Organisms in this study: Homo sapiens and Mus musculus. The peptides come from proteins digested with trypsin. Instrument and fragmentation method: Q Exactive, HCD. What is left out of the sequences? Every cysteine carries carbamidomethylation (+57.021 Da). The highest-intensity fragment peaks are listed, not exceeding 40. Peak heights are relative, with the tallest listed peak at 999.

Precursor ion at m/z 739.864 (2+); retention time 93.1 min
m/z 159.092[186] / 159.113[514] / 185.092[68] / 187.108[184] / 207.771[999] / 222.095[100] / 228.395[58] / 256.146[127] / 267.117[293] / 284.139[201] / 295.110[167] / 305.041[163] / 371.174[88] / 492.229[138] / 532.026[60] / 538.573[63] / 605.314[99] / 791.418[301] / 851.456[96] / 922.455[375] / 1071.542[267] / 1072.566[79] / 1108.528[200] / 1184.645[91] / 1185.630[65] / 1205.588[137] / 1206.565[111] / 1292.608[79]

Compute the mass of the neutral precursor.
1477.713 Da, from (m/z − 1.00728) × 2.

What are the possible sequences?
SVSPWMSVLSEEK
Estimated confidence: 0.99

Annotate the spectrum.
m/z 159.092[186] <immonium W> / 159.113[514] <a2> / 185.092[68] <int SP> / 187.108[184] <b2> / 207.771[999] <n/a> / 222.095[100] <n/a> / 228.395[58] <n/a> / 256.146[127] <int PW-CO> / 267.117[293] <n/a> / 284.139[201] <int PW> / 295.110[167] <n/a> / 305.041[163] <n/a> / 371.174[88] <int SPW> / 492.229[138] <y4> / 532.026[60] <n/a> / 538.573[63] <n/a> / 605.314[99] <y5> / 791.418[301] <y7> / 851.456[96] <n/a> / 922.455[375] <y8> / 1071.542[267] <n/a> / 1072.566[79] <n/a> / 1108.528[200] <y9> / 1184.645[91] <n/a> / 1185.630[65] <n/a> / 1205.588[137] <y10> / 1206.565[111] <n/a> / 1292.608[79] <y11>

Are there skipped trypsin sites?
Count: 0.

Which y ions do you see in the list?
y4, y5, y7, y8, y9, y10 and y11.